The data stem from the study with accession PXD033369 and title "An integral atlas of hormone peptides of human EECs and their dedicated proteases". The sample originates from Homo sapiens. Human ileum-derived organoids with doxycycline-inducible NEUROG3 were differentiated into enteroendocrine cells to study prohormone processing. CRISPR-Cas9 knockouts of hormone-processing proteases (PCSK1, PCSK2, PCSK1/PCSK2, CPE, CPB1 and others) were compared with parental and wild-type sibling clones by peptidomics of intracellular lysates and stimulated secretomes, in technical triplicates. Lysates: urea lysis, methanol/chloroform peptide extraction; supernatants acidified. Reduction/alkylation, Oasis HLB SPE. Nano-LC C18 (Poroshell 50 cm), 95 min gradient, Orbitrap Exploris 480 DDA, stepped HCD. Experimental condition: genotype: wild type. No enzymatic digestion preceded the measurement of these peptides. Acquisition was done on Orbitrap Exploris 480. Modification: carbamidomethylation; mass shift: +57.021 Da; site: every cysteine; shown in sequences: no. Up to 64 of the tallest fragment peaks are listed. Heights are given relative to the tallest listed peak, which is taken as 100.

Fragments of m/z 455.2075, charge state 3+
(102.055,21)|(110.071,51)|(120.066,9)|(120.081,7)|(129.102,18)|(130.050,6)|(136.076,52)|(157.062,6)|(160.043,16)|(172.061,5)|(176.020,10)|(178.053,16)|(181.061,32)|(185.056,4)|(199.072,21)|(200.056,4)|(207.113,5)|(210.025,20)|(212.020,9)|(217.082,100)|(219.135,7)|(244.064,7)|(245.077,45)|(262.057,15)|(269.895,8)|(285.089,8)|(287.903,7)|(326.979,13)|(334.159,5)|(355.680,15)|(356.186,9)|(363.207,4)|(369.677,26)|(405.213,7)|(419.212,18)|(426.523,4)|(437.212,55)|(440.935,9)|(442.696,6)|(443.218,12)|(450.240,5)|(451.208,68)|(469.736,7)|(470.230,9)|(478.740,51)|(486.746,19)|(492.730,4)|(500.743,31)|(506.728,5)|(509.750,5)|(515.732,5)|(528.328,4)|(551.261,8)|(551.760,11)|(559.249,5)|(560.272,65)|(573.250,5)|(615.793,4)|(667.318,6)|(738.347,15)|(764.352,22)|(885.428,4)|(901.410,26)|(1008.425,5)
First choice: DEYACRVNHVT
Estimated confidence: 99%
Modifications: only the fixed ones
Elemental formula: C56H86N18O20S
Intensity explained: 44%
Backbone bonds with an ion: 8 of 10
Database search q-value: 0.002
Source protein: Beta-2-microglobulin (B2M, P61769)
Position in protein: 96-106
Species: Homo sapiens
Order not shown by the fragments: D1-E2, R6-V7
Marked peaks:
- 120.066: y1
- 219.135: y2
- 356.186: y3
- 470.230: y4
- 363.207: y6^2
- 885.428: y7
- 443.218: y7^2
- 478.740: y8^2
- 560.272: y9^2
- 245.077: b2
- 1008.425: b8
- 573.250: b9^2
- 102.055: y1-H2O
- 469.736: y8-H2O^2
- 551.261: y9-H2O^2
- 551.760: y9-NH3^2
- 615.793: y10-H2O^2
- 217.082: a2
- 110.071: imm(H)
- 136.076: imm(Y)